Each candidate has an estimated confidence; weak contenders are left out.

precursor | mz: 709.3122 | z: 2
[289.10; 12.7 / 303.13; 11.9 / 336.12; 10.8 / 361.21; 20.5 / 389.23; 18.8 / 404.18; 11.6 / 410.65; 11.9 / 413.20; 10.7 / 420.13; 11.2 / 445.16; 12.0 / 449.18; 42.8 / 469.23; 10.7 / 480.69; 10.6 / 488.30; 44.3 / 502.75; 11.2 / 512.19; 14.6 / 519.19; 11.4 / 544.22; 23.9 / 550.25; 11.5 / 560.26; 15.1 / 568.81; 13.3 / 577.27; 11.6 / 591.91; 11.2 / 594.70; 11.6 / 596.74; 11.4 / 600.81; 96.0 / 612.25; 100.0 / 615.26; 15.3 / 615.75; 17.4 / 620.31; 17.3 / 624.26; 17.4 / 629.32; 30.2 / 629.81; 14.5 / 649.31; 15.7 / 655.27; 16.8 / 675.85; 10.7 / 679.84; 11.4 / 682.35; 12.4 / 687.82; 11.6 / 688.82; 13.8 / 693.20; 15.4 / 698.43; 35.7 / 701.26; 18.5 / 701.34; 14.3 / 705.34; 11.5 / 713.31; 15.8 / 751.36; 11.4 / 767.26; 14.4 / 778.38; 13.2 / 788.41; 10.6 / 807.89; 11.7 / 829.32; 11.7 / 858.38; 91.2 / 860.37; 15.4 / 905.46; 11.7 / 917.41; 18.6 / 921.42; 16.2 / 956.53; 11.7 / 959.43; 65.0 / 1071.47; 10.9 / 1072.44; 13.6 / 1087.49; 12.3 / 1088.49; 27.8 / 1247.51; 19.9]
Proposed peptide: GLC[Carbamidomethyl]QTFVYGGC[Carbamidomethyl]R 99%
Elemental formula: C60H92N18O18S2
Calculated monoisotopic mass: 1416.6278 Da
Mass error: -12.7 ppm
Share of listed intensity explained: 31%
Marked peaks:
* 449.18 = y4
* 560.26 = b5
* 612.25 = y5
* 615.26 = y10-H2O++
* 615.75 = y10-NH3++
* 624.26 = y10++
* 858.38 = y7
* 959.43 = y8
* 1087.49 = y9
* 1247.51 = y10

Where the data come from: Conditions of this sample: organism: Macaca fascicularis; material: sperm. The proteins had been digested by trypsin. The measurements were made on timsTOF Pro.